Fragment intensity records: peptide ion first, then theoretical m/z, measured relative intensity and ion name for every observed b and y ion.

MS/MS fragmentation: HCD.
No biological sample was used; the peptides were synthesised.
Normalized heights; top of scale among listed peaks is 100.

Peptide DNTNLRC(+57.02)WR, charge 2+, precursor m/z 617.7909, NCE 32
175.119 16 y1
230.077 13 b2
331.125 2 b3
361.198 4 y2
452.732 2 y6(2+)
503.256 4 y7(2+)
521.229 11 y3
560.277 100 y8(2+)
714.353 4 b6
874.384 2 b7
1060.463 4 b8

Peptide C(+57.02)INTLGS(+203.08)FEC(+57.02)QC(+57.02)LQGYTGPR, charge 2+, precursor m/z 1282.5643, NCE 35
175.119 10 y1
272.172 12 y2
274.122 69 b2
329.193 65 y3
388.165 45 b3
430.241 53 y4
489.213 58 b4
650.326 100 y6
778.384 61 y7
891.468 22 y8
1051.499 45 y9
1179.557 43 y10
1339.588 80 y11
1468.631 41 y12
1615.699 19 y13

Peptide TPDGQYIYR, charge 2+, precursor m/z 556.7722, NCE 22
175.119 6 y1
199.108 15 b2
314.135 9 b3
338.182 10 y2
371.156 3 b4
451.266 6 y3
457.722 4 y7(2+)
499.215 5 b5
506.248 100 y8(2+)
614.330 16 y4
662.278 2 b6
742.388 3 y5
775.362 3 b7
799.410 10 y6
914.437 20 y7
938.425 1 b8
1011.489 3 y8

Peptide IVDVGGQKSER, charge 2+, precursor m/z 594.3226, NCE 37
175.119 16 y1
213.160 25 b2
304.162 3 y2
328.187 46 b3
352.688 4 y6(2+)
381.199 24 y7(2+)
391.194 11 y3
430.733 34 y8(2+)
488.246 26 y9(2+)
519.289 11 y4
537.781 18 y10(2+)
647.347 4 y5
704.369 20 y6
761.390 96 y7
860.458 43 y8
975.485 100 y9
1074.554 12 y10

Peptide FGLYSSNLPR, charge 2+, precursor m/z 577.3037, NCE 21
175.119 2 y1
205.097 24 b2
272.172 37 y2
318.181 57 b3
385.256 7 y3
418.717 8 y7(2+)
475.259 27 y8(2+)
481.245 16 b4
499.299 10 y4
503.769 4 y9(2+)
586.331 30 y5
673.363 100 y6
769.352 2 b7
836.426 94 y7
882.436 8 b8
949.510 11 y8
1006.532 15 y9

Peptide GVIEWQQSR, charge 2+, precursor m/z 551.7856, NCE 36
157.097 13 b2
175.119 9 y1
262.151 11 y2
270.181 12 b3
352.677 3 y5(2+)
390.210 18 y3
399.224 3 b4
518.268 35 y4
704.347 100 y5
833.390 88 y6
946.474 32 y7

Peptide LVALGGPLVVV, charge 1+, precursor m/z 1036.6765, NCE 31
213.160 18 b2
284.197 54 b3
316.223 10 y3
397.281 14 b4
511.324 29 b6
526.360 33 y5
608.377 100 b7
721.461 92 b8
753.487 10 y8
820.529 56 b9
919.598 19 b10

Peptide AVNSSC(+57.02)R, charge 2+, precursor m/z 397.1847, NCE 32
171.113 17 b2
175.119 18 y1
335.150 4 y2
422.182 11 y3
509.214 25 y4
623.257 100 y5
722.325 2 y6

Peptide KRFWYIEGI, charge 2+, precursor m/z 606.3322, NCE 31
132.102 59 y1
189.123 69 y2
285.203 12 b2
318.166 11 y3
391.211 18 b5(2+)
447.753 16 b6(2+)
512.274 11 b7(2+)
540.785 22 b8(2+)
618.351 28 b4
781.414 100 b5
894.498 93 b6
1023.541 88 b7
1080.562 36 b8

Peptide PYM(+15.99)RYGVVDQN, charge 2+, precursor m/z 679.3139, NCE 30
133.061 44 y1
261.119 56 y2
376.146 38 y3
442.210 55 b7(2+)
491.744 30 b8(2+)
549.258 100 b9(2+)
564.260 24 b4
613.287 33 b10(2+)
784.345 17 b6
883.413 78 b7
950.469 20 y8
982.482 94 b8
1097.504 92 y9
1225.567 16 b10

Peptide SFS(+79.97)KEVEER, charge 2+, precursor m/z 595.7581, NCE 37
175.119 30 y1
235.108 6 b2
304.162 42 y2
395.209 6 y6(2+)
433.204 20 y3
532.273 67 y4
661.315 100 y5
789.410 28 y6